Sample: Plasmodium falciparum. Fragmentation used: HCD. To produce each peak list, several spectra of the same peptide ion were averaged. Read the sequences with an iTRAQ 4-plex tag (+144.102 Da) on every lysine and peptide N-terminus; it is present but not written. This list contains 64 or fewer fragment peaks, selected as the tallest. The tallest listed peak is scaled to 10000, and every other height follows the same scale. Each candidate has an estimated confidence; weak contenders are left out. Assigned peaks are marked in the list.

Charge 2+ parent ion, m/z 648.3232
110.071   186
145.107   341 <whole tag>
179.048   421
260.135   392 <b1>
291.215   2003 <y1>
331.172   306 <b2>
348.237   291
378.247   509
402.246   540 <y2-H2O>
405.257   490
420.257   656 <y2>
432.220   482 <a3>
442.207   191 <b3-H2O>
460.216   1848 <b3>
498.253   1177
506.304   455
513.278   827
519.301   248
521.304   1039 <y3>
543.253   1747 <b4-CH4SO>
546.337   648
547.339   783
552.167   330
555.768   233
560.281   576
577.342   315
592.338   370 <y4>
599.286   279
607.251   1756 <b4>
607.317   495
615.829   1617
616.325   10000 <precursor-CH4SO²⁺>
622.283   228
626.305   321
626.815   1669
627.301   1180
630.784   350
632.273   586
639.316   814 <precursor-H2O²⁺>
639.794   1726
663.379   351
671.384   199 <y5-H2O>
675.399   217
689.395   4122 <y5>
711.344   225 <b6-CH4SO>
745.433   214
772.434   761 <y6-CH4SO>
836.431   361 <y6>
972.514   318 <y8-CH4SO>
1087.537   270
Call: DAEM(+15.99)PATEK
Conf.: secure
Elemental formula: C48[13C]6H90N12[15N]2O20S
Explained intensity: 63%
Bond coverage: 8 of 8
Stretches of unproven order: none